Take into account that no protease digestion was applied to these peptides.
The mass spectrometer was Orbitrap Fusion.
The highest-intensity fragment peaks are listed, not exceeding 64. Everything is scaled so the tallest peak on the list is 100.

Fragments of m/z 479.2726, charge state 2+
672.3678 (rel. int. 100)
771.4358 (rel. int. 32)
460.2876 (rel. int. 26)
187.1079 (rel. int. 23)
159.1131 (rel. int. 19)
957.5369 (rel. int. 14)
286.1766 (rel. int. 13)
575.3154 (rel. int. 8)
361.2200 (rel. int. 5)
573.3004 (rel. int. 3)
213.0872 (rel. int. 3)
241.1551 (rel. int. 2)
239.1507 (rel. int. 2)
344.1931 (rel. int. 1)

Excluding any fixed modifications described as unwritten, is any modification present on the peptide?
Nope.

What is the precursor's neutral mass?
A neutral mass of 956.531 Da follows from (m/z − 1.00728) × 2.

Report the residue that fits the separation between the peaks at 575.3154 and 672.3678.
The peaks are 97.0524 apart, matching proline (P) with residue mass 97.0528.

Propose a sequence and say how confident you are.
- SVVPDVRSV (99%)

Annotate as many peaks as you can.
361.2200 [y3], 460.2876 [y4], 575.3154 [y5], 672.3678 [y6], 771.4358 [y7], 187.1079 [b2], 286.1766 [b3], 344.1931 [y3-NH3], 159.1131 [a2], 957.5369 [precursor], 213.0872 [internal PD]

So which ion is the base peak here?
The peak at m/z 672.3678 is assigned to y6, which represents the last 6 residues (PDVRSV), charge 1+.

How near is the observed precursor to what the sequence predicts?
The calculated m/z equals 479.2718; accordingly, the error equals +1.6 ppm.

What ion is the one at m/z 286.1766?
Assignment for m/z 286.1766: b3, i.e. the first 3 residues (SVV), charge 1+.

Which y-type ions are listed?
y3, y4, y5, y6 and y7.